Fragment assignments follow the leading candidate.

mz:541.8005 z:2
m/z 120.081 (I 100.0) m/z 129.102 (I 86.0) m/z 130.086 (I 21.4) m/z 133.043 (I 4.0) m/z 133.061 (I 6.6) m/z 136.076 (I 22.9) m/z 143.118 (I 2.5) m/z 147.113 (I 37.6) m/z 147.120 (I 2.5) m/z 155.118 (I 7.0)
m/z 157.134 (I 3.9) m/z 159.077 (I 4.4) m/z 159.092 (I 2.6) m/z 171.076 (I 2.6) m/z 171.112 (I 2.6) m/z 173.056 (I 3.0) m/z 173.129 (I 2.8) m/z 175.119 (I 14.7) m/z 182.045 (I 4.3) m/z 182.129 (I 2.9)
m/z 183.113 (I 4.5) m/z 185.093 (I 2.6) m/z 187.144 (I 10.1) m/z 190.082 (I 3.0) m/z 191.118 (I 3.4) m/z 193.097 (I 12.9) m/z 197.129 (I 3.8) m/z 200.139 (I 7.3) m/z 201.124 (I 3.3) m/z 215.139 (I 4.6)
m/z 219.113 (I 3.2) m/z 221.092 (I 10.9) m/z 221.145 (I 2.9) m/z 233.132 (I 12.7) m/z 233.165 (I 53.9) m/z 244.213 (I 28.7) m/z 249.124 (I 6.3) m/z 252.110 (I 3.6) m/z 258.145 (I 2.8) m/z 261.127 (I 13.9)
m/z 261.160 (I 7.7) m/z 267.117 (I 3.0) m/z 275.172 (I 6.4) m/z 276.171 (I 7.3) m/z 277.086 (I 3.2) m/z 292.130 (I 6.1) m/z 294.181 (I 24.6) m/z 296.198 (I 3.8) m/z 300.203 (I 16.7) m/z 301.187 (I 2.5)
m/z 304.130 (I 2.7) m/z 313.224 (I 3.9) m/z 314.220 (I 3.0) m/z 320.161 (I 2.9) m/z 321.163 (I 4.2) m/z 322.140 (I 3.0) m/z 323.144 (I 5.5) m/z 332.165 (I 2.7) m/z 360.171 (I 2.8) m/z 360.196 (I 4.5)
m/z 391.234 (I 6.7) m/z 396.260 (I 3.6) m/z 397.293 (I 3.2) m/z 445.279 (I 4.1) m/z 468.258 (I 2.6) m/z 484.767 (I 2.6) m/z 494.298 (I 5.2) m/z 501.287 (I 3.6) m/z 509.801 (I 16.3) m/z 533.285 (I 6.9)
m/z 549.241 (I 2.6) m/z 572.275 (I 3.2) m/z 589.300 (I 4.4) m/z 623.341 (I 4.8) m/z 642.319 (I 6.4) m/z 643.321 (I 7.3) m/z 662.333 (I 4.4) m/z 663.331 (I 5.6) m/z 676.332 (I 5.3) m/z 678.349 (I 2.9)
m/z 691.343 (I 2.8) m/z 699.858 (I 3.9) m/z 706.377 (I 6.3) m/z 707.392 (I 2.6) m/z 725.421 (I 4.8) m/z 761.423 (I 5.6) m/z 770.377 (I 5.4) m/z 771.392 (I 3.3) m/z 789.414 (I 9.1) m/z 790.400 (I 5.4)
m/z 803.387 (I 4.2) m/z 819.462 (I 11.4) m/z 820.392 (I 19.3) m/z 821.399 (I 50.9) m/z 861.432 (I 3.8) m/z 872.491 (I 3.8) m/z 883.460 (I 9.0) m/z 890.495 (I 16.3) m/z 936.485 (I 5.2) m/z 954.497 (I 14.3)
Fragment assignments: 147.113 is y1, 294.181 is y2, 494.298 is y4, 623.341 is y5, 770.377 is y6, 883.460 is y7, 954.497 is y8, 200.139 is b2, 313.224 is b3, 589.300 is b5, 676.332 is b6, 789.414 is b7, 936.485 is b8, 129.102 is y1-H2O, 130.086 is y1-NH3, 276.171 is y2-H2O, 706.377 is y6-CH4SO, 819.462 is y7-CH4SO, 890.495 is y8-CH4SO, 182.129 is b2-H2O, 183.113 is b2-NH3, 296.198 is b3-NH3, 396.260 is b4-CH4SO, 572.275 is b5-NH3, 725.421 is b7-CH4SO, 872.491 is b8-CH4SO, 761.423 is a7, 509.801 is prec-CH4SO++, 533.285 is prec-NH3++, 332.165 is internal ALM[Oxidation], 120.081 is F immonium
Assignment: KALM[Oxidation]ESIFK, near certain, 99%
Mods: oxidation on M4 | Monoisotopic mass: 1081.5842 Da | Mass error: +2.1 ppm | Cleavages seen: 8 of 8

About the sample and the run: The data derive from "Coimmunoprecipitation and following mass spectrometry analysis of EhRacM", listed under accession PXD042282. The biological material was derived from Entamoeba histolytica HM-1:IMSS. The sample: strain: HM-1:IMSS; material: trophozoites; genotype: HA-EhRacM overexpression; treatment: DSP crosslinking; medium: BIS medium; extract: anti-HA co-immunoprecipitation eluate. Protease: trypsin. Instrument of acquisition: Orbitrap Fusion Lumos.